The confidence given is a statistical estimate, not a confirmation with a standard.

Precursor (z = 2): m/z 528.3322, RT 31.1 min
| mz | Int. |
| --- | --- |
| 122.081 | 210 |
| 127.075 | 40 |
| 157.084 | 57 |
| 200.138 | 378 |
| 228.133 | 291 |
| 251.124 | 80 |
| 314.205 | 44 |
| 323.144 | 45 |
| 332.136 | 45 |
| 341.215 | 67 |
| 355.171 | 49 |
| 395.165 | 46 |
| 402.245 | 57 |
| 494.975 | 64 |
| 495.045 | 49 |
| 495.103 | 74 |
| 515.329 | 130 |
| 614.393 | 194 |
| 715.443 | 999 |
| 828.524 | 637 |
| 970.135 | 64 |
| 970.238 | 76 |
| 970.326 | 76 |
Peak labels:
402.25: y3 +VQR
515.33: y4 +L
614.39: y5 +V
715.44: y6 +T
828.52: y7 +I
228.13: b2 +NL
341.22: b3 +I
200.14: a2
314.21: int. ITV
Interpretation: NLITVLVQR (almost certain, 99%)
Modifications: none
Elemental formula: C47H86N14O13
Precursor error: -0.0 ppm
Cleavages seen: 5 of 8
From protein: Elongation factor 1-gamma (SS50377_14411, V6LQ48)
Residues: 275-283
Organism: Spironucleus salmonicida
Order taken from the database: N1-L2, V7-R9

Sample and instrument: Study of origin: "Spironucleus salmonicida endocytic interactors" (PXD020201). This sample is of Spironucleus salmonicida origin. Recorded for this sample: extract: native anti-HA co-immunoprecipitation eluate. The proteins underwent trypsin digestion. The spectra were recorded on Orbitrap Fusion Lumos.